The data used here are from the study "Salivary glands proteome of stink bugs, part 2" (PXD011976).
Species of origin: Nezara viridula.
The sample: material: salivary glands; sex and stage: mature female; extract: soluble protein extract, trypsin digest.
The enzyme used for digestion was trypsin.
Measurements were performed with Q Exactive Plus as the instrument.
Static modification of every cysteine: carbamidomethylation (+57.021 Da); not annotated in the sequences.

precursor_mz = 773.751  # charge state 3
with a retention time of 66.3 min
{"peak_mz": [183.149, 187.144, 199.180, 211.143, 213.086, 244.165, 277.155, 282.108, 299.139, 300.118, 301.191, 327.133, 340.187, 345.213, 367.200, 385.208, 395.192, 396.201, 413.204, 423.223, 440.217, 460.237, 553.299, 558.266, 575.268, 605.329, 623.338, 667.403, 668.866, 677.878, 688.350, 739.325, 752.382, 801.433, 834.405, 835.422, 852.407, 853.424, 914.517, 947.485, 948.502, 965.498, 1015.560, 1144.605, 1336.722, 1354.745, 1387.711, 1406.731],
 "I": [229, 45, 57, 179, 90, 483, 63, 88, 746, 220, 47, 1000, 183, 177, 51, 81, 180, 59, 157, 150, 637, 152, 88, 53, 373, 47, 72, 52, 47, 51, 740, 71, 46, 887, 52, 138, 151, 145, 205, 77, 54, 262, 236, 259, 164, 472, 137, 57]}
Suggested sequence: YYILPDSLPLETLLIDDTPK (firm)
Protein match: Small nuclear ribonucleoprotein Sm D1 (NEZAVI_LOCUS1887, A0A9P0GWT4)
Position in protein: 67-86
Taxon: Nezara viridula
Measured neutral mass: 2318.231 Da
Order not shown by the fragments: P5-S7, P9-L10, P19-K20
Ion assignments: 183.15 (int. LP-CO), 211.14 (int. LP), 213.09 (int. PD), 244.17 (y2), 277.16 (int. YI), 282.11 (int. PDS-H2O), 299.14 (a2), 300.12 (int. PDS), 327.13 (b2), 340.19 (int. PLE), 345.21 (y3), 413.20 (int. LPDS), 440.22 (b3), 460.24 (y4), 553.30 (b4), 575.27 (y5), 623.34 (int. PDSLPL), 667.40 (int. PLETLL), 668.87 (y12-H2O++), 677.88 (y12++), 688.35 (y6), 801.43 (y7), 834.41 (b7-H2O), 852.41 (b7), 914.52 (y8), 947.49 (b8-H2O), 965.50 (b8), 1015.56 (y9), 1144.61 (y10), 1336.72 (y12-H2O), 1354.75 (y12), 1387.71 (b12-H2O)